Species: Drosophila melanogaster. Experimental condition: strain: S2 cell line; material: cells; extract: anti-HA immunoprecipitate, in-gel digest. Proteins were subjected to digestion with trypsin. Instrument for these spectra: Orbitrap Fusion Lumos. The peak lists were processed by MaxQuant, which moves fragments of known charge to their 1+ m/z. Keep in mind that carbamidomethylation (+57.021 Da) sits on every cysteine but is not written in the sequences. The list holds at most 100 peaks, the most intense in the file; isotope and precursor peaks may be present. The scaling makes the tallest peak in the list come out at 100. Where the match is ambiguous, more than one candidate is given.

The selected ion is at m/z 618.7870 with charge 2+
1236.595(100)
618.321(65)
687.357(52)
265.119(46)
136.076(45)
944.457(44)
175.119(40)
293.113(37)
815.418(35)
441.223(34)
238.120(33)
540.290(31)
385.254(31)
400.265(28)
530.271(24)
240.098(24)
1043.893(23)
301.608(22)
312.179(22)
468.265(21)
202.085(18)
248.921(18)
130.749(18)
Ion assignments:
y1: 175.119
y2: 312.179
y3: 441.223
y4: 540.290
y5: 687.357
y6: 815.418
y7: 944.457
b2: 293.113
a2: 265.119
imm Y: 136.076
Call: YEEQFVEHR
Match probability: 99%
PTMs: none
Precursor mass error: +1.9 ppm
Matched intensity: 48%
Protein: Sorting nexin (SH3PX1, Q9NCC3)
Organism: Drosophila melanogaster
Neutral mass: 1235.559 Da
Order taken from the database: Y1-E2